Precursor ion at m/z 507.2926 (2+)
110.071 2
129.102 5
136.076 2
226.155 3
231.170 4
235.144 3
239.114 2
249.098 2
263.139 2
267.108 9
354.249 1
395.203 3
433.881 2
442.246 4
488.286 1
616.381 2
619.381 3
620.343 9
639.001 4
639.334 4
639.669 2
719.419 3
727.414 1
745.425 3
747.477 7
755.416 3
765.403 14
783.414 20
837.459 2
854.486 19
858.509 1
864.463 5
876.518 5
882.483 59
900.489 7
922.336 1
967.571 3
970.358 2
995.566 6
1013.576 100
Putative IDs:
* HEKPKYVL (99%)
Mods: none | Molecular formula: C48H76N12O12 | Calculated monoisotopic mass: 1012.5706 Da | Backbone bonds with an ion: 5 of 7 | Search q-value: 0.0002 | Protein: Echinoderm microtubule-associated protein-like 2 (EML2, O95834) | Residues: 249-256 | Protein's organism: Homo sapiens | Observed mass: 1012.571 Da | Residues whose order the peaks leave open: P4-Y6
Identified fragments: 110.071 imm. H, 136.076 imm. Y, 226.155 KP internal, 231.170 y2, 235.144 YV-CO internal, 239.114 a2, 249.098 b2-H2O, 263.139 YV internal, 267.108 b2, 354.249 KPK internal, 395.203 b3, 488.286 PKYV internal, 619.381 y5, 747.477 y6, 755.416 a6, 765.403 b6-H2O, 783.414 b6, 854.486 a7, 858.509 y7-H2O, 876.518 y7, 882.483 b7, 1013.576 precursor

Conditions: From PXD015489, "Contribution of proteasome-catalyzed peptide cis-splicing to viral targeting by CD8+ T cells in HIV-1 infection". This sample is of Homo sapiens origin. Sample conditions: strain: C8166; material: T cell line cells; treatment: uninfected; extract: HLA class I-bound peptides (W6/32 immunoprecipitation). The peptides under study were measured in the absence of a protease digestion step. Acquisition instrument: Orbitrap Fusion Lumos.